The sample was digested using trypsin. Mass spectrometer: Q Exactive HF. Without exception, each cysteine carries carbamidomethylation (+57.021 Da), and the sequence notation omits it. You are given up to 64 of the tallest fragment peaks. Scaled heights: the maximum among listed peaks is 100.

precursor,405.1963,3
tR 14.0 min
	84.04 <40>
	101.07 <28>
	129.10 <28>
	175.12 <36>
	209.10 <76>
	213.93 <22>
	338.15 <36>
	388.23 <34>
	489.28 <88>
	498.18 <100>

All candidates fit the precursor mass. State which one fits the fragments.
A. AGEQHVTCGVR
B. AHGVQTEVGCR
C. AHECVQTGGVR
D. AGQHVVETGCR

Result: C, AHECVQTGGVR.

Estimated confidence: very strong, 99%
Annotated peaks: {"498.18": "b(4)", "489.28": "y(5)", "209.10": "b(2)", "84.04": "imm. E-18", "175.12": "y(1)", "338.15": "b(3)", "388.23": "y(4)", "101.07": "imm. Q"}